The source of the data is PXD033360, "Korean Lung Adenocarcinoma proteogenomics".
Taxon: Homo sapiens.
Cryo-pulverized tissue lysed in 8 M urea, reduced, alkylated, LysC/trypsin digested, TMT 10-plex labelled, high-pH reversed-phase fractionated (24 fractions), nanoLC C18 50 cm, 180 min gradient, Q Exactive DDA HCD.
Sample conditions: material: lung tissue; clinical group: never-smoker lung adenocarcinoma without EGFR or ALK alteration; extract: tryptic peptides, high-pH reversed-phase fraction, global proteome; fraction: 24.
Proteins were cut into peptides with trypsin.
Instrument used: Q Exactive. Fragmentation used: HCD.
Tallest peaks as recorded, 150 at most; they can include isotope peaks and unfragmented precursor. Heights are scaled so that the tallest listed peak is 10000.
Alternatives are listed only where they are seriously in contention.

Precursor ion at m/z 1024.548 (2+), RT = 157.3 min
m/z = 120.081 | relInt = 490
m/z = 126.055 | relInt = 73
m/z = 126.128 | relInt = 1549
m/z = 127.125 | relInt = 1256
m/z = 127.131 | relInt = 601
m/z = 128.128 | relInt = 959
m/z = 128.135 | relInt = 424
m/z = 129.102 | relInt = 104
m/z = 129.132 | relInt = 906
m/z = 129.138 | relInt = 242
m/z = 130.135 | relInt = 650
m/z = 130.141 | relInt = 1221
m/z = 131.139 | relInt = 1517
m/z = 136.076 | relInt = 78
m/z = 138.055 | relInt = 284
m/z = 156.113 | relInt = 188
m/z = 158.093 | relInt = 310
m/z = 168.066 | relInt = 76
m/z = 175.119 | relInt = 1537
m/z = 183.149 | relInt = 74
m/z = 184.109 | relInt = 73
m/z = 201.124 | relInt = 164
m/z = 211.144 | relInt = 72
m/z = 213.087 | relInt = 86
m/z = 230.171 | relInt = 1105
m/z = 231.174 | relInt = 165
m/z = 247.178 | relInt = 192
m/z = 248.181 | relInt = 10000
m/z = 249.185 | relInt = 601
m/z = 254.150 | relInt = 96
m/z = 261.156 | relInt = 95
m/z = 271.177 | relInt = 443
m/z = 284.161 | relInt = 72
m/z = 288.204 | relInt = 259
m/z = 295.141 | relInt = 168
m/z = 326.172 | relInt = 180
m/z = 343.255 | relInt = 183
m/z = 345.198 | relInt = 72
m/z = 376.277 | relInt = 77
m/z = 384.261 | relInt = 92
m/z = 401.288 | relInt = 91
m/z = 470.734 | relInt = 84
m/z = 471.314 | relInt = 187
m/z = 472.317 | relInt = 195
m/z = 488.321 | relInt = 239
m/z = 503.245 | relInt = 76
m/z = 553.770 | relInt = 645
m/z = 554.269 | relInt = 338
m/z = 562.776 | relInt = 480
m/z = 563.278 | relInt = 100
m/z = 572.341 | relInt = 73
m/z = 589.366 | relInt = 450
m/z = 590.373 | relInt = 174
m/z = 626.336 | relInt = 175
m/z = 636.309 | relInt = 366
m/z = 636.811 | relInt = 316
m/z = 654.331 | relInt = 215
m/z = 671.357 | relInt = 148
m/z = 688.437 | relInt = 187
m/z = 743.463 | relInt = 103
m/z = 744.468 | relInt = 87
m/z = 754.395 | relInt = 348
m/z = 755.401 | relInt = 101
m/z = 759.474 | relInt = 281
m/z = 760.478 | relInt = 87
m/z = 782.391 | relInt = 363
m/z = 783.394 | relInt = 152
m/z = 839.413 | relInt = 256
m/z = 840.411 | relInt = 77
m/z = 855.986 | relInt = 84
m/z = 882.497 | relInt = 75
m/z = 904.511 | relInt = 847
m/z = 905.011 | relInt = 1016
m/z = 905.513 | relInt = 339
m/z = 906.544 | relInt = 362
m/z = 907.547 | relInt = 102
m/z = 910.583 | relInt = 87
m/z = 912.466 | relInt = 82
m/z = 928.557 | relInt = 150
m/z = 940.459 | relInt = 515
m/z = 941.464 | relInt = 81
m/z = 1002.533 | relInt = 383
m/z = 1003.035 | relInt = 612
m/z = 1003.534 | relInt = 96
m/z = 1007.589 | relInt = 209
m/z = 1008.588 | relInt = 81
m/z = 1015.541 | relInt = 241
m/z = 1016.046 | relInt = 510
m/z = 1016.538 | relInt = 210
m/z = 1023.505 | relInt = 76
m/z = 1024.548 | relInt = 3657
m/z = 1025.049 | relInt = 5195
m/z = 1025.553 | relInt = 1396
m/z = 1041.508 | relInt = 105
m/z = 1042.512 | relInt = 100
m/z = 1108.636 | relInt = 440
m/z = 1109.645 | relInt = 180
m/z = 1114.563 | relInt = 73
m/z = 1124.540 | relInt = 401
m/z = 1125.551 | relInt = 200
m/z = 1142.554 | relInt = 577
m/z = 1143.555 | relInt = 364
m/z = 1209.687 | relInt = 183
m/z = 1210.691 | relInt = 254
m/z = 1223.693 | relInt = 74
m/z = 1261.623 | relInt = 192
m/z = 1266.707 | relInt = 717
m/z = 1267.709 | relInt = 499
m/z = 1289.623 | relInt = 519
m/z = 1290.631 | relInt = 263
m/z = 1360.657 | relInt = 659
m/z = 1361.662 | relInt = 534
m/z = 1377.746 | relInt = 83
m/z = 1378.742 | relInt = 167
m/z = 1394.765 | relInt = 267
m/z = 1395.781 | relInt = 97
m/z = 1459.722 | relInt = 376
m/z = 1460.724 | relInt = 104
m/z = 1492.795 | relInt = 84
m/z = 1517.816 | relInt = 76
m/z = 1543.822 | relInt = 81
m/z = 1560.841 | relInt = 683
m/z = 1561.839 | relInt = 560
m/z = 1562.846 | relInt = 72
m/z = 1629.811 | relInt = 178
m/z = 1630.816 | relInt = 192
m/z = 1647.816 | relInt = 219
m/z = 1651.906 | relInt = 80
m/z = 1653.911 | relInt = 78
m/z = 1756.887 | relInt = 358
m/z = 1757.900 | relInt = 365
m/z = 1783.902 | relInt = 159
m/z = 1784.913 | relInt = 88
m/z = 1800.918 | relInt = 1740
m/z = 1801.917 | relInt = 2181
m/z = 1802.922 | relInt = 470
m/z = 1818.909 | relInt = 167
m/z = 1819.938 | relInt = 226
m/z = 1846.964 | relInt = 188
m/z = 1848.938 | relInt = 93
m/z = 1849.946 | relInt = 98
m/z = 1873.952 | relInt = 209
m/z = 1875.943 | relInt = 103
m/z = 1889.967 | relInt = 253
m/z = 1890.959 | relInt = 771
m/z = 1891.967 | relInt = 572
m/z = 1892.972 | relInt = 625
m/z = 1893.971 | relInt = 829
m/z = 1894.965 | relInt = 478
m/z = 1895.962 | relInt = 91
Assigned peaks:
- y(1) +R, 175.12
- y(2) +L, 288.20
- y(3) +I, 401.29
- y(4) +S, 488.32
- y(5) +T, 589.37
- y(6) +V, 688.44
- y(7) +A, 759.47
- y(8) +F, 906.54
- y(9) +T, 1007.59
- y(10) +T, 1108.64
- y(11) +T, 1209.69
- y(12) +G, 1266.71
- y(13) +Q, 1394.77
- b(4), 654.33
- b(5) +Q, 782.39
- b(6) +G, 839.41
- b(7) +T, 940.46
- b(8) +T, 1041.51
- b(9) +T, 1142.55
- b(10) +F, 1289.62
- b(11) +A, 1360.66
- b(12) +V, 1459.72
- b(14) +TS, 1647.82
- y(1)-NH3, 158.09
- y(2)-NH3, 271.18
- y(3)-NH3, 384.26
- y(5)-NH3, 572.34
- y(13)-NH3, 1377.75
- y(15)-H2O, 1560.84
- b(9)-H2O, 1124.54
- b(14)-H2O, 1629.81
- a(4), 626.34
- a(5), 754.40
- a(7), 912.47
- a(9), 1114.56
- a(10), 1261.62
- p-H2O 2+, 1015.54
- p 2+, 1024.55
- imm(F), 120.08
- intact tag, 230.17
- reporter, 126.13
- reporter, 127.13
- reporter, 127.13
- reporter, 128.13
- reporter, 128.14
- reporter, 129.13
- reporter, 129.14
- reporter, 130.14
- reporter, 130.14
- reporter, 131.14
- intact tag isotope, 231.17
- y(5) isotope, 590.37
- a(5) isotope, 755.40
- y(7) isotope, 760.48
- b(5) isotope, 783.39
- b(6) isotope, 840.41
- y(8) isotope, 907.55
- b(7) isotope, 941.46
- y(9) isotope, 1008.59
- p-H2O 2+ isotope, 1016.05
- p 2+ isotope, 1025.05
- p 2+ 2nd isotope, 1025.55
- b(8) isotope, 1042.51
- y(10) isotope, 1109.65
- b(9)-H2O isotope, 1125.55
- b(9) isotope, 1143.56
- y(11) isotope, 1210.69
- y(12) isotope, 1267.71
- b(10) isotope, 1290.63
- b(11) isotope, 1361.66
- b(12) isotope, 1460.72
- y(15)-H2O isotope, 1561.84
- y(15)-H2O 2nd isotope, 1562.85
- b(14)-H2O isotope, 1630.82
Sequence: (tmt)-Q(-nh3)EPSQGTTTFAVTSILR
Chance of being right: 70%
Precursor neutral mass: 2047.081 Da